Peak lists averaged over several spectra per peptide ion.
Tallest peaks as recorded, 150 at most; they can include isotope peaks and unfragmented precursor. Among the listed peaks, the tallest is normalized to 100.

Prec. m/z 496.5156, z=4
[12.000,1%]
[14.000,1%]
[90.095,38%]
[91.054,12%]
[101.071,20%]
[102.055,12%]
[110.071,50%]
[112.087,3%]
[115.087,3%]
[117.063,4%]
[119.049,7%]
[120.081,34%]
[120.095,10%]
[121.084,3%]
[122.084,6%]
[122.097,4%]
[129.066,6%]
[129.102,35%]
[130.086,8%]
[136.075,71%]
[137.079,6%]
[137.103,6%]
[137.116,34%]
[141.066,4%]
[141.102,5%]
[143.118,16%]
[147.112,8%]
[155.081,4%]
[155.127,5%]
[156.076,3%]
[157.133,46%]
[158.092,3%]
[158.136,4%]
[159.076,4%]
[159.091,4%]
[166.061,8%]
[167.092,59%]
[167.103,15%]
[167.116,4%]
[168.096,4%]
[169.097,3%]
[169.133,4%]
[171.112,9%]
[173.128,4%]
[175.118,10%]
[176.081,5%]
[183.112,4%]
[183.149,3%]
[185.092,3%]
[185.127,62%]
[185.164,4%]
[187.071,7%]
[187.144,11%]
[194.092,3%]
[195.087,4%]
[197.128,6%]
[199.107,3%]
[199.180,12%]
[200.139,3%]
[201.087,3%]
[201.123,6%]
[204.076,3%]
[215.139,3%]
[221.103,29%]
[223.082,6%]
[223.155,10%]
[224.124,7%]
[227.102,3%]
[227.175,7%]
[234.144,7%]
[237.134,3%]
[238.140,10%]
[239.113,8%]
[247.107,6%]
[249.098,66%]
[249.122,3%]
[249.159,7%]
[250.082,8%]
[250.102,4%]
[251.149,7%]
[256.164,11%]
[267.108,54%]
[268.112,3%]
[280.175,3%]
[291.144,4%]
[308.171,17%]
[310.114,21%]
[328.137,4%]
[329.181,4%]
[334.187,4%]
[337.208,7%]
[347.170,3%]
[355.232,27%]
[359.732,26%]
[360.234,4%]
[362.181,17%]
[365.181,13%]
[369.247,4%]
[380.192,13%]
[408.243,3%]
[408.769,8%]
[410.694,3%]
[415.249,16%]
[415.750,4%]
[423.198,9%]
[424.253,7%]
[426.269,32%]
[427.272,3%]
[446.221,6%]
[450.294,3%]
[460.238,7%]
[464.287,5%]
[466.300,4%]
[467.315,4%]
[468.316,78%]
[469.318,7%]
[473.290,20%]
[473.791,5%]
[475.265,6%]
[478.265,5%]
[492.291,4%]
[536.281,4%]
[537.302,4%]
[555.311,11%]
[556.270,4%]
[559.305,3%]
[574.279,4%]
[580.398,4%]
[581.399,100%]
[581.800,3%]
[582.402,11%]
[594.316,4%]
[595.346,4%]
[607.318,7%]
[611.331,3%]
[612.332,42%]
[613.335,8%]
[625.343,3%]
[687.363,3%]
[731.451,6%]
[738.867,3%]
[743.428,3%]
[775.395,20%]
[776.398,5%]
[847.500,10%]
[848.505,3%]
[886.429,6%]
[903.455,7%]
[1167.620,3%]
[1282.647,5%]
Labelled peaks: 473.290 y4, 460.238 y11^3+, 185.127 b2, 167.116 b2-H2O, 775.395 b13-H2O^2+, 157.133 a2, 101.071 Imm-Q, 102.055 Imm-E, 110.071 Imm-H, 136.075 Imm-Y, 137.079 Imm-Y iso1, 158.136 a2 iso1
Peptide call: IAIIH[Carbamidomethyl]DK[Carbamidomethyl]QQYGEGLAR[Carbamidomethyl]
Assignment confidence: 20%
Not ruled out: IAIIHDK[Carbamidomethyl]QQYGE[Carbamidomethyl]GLAR[Carbamidomethyl], 10%; IAIIH[Carbamidomethyl]DKQQYGE[Carbamidomethyl]GLAR[Carbamidomethyl], 5%; [Carbamidomethyl]-IAIIHDK[Carbamidomethyl]QQYGEGLAR[Carbamidomethyl], 5%
Localization is not certain.

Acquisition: The analysed material came from Escherichia coli. Fragmentation: HCD.